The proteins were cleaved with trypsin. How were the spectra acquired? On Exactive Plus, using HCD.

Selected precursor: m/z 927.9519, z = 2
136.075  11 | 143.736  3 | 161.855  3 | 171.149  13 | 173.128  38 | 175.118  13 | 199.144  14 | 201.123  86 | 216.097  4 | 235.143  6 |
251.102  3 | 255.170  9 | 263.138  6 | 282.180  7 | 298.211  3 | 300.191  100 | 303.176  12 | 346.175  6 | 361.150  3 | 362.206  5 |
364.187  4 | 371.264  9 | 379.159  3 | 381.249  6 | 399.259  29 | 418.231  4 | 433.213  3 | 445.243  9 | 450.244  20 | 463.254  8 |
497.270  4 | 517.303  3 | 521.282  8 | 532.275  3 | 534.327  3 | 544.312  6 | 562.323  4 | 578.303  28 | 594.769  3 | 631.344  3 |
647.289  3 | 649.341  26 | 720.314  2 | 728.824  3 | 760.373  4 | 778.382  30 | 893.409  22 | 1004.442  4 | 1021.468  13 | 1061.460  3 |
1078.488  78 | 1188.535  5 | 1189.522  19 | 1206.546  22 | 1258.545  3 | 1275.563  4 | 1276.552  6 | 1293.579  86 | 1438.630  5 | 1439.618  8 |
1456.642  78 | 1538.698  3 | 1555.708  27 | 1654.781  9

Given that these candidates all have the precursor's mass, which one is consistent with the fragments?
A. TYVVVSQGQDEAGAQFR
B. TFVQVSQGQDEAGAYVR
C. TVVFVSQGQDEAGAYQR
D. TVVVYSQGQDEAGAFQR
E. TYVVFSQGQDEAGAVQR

Option D. How many b and y ions does each candidate match? 15 for A, 1 for B, 6 for C, 20 for D and 4 for E.

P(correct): 0.99
Peak labels: 136.075 = Y immonium, 171.149 = VV-CO internal, 173.128 = a2, 175.118 = y1, 199.144 = VV internal, 201.123 = b2, 216.097 = SQ internal, 235.143 = VY-CO internal, 251.102 = YS internal, 263.138 = VY internal, 282.180 = b3-H2O, 298.211 = VVV internal, 300.191 = b3, 303.176 = y2, 361.150 = YSQ-H2O internal, 362.206 = VVY internal, 371.264 = a4, 379.159 = YSQ internal, 381.249 = b4-H2O, 399.259 = b4, 433.213 = y3-NH3, 450.244 = y3, 521.282 = y4, 534.327 = a5, 544.312 = b5-H2O, 562.323 = b5, 578.303 = y5, 594.769 = y11-H2O²⁺, 631.344 = b6-H2O, 647.289 = y12²⁺, 649.341 = y6, 720.314 = y13-NH3²⁺, 728.824 = y13²⁺, 778.382 = y7, 893.409 = y8, 1004.442 = y9-NH3, 1021.468 = y9, 1061.460 = y10-NH3, 1078.488 = y10, 1275.563 = y12-H2O, 1276.552 = y12-NH3, 1293.579 = y12, 1438.630 = y13-H2O, 1439.618 = y13-NH3, 1456.642 = y13, 1555.708 = y14, 1654.781 = y15